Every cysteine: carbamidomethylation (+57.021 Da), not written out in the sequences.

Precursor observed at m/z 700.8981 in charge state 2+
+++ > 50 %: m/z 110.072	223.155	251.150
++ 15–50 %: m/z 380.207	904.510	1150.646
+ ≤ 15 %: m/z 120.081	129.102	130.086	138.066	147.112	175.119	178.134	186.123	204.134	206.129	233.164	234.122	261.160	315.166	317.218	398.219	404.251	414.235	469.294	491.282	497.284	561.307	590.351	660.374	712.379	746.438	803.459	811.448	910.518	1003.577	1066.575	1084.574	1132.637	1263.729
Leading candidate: HIFVTGGVVSSLGK, 99%
Mods: none; Monoisotopic mass: 1399.7823 Da; Precursor error: -0.5 ppm; Matched intensity: 93%; Observed mass: 1399.782 Da; Stretches of unproven order: none
Annotated peaks:
mz,ion
223.16,a2
251.15,b2
110.07,H immonium
1150.65,y12
904.51,y10
380.21,b3-18
204.13,y2
1003.58,y11
491.28,y5
398.22,b3
803.46,y9
1263.73,y13
129.10,y1-18
811.45,b8
497.28,b4
590.35,y6
317.22,y3
404.25,y4
147.11,y1
261.16,internal IF
186.12,y2-18
712.38,b7
1066.58,b11-18
315.17,internal VTGG
910.52,b9
120.08,F immonium
130.09,y1-17
233.16,internal IF-28
746.44,y8
1132.64,y12-18
469.29,a4
1084.57,b11

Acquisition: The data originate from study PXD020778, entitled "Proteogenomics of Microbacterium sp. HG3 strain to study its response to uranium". Source species: Microbacterium sp. Digestion of the proteins employed trypsin. Data were collected on Q Exactive HF.